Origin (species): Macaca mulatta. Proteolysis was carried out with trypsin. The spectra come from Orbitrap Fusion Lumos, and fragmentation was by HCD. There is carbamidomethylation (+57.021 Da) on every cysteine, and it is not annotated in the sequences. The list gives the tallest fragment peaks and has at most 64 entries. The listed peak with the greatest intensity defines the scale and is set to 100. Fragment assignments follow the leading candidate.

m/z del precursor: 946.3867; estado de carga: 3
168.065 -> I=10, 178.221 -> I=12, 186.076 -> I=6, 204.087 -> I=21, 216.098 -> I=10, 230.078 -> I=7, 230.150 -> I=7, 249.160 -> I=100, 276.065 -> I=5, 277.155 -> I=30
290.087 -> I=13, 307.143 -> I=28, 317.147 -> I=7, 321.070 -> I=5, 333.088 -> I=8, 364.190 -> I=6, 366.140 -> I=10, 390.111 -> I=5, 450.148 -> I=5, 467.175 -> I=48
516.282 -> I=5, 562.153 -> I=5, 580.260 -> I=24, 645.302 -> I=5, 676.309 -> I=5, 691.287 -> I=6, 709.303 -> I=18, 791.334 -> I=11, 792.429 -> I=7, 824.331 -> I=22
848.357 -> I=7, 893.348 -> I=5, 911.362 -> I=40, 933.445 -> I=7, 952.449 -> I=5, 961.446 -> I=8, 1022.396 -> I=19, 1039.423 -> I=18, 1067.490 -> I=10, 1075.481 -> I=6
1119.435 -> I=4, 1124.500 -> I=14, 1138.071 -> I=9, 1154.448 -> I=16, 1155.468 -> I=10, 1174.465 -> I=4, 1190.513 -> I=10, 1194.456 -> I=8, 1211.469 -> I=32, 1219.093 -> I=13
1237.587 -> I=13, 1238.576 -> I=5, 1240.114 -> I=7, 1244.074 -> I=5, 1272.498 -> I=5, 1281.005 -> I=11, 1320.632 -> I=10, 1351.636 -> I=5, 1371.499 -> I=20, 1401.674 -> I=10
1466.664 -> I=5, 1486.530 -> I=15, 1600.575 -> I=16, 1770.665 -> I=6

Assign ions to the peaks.
y2 +CK (307.143), y3 +C (467.175), y4 +L (580.260), y5 +E (709.303), y6 +D (824.331), y7 +S (911.362), y8 +Q (1039.423), y9 +D (1154.448), y10 +G (1211.469), y11 +C (1371.499), y12 +D (1486.530), y13 +N (1600.575), y15 +GI (1770.665), y22^2 (1281.005), b2 +YI (277.155), b3 +S (364.190), b7 (792.429), b8 +C (952.449), b9 +D (1067.490), b10 +G (1124.500), b11 +I (1237.587), b12 +N (1351.636), b13 +D (1466.664), y3-NH3 (450.148), y5-H2O (691.287), y7-H2O (893.348), y8-NH3 (1022.396), y10-NH3 (1194.456), y22-NH3^2 (1272.498), a2 (249.160), internal SQ (216.098), internal ND (230.078), internal TK (230.150), internal CD (276.065), internal SQT (317.147), internal CC (321.070), internal CDG (333.088), internal NDC (390.111)

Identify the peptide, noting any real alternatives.
YISQTKACDGINDCGDQSDELCCK (almost certain, 99%)

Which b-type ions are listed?
b2, b3, b7, b8, b9, b10, b11, b12 and b13.

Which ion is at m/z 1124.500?
The ion observed at m/z 1124.500 is b10. It represents the first 10 residues (YISQTKACDG), charge 1+.